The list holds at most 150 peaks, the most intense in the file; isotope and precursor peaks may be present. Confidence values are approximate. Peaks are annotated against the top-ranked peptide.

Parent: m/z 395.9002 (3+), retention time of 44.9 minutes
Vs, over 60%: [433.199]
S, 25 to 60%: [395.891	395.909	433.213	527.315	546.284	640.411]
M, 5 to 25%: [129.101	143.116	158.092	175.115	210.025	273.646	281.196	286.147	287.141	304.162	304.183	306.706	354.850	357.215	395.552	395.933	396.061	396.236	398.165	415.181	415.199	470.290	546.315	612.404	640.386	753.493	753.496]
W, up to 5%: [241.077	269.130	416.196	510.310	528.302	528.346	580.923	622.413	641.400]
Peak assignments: a2 143.116; y1-NH3 158.092; y1 175.115; y4 2+ 273.646; b3-H2O 281.196; y2-H2O 286.147; y2 304.162; y3-H2O 415.199; y3 433.199; b5 527.315; y4 546.284; a6 612.404; b6 640.411; b7 753.493
First choice: GIKLDIIEER (confidence 0.90)
Mods: none
Mass error: +1.9 ppm
Intensity explained: 55%
Bonds covered: 5 of 9
Residues whose order the peaks leave open: G1-D5

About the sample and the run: Protease used: trypsin.